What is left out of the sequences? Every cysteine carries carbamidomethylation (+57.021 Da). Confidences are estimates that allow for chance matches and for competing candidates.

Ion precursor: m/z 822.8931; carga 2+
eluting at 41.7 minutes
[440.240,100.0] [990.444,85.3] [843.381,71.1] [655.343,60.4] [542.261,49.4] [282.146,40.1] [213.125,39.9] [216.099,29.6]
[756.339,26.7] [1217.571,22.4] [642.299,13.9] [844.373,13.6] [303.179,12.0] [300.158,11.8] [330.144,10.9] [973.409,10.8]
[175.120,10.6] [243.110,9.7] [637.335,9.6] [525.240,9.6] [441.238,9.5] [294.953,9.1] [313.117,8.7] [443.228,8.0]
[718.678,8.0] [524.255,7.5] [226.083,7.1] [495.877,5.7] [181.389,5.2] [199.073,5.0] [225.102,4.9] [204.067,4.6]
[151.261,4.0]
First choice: (ac)-GLSQNLFSNSDHQR
Posterior probability: 0.99
Peaks accounted for: 175.12 [y1 +R]; 303.18 [y2 +Q]; 440.24 [y3 +H]; 642.30 [y5 +SD]; 756.34 [y6 +N]; 843.38 [y7 +S]; 990.44 [y8 +F]; 1217.57 [y10 +NL]; 213.13 [b2 +(ac)-GL]; 300.16 [b3 +S]; 542.26 [b5 +QN]; 655.34 [b6 +L]; 973.41 [y8-NH3]; 282.15 [b3-H2O]; 524.26 [b5-H2O]; 525.24 [b5-NH3]; 637.34 [b6-H2O]; 216.10 [int(SQ)]; 243.11 [int(QN)]; 330.14 [int(SQN)]; 443.23 [int(LSQN)]

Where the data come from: Sample organism: Homo sapiens. The digesting enzyme was trypsin. The fragmentation method was HCD.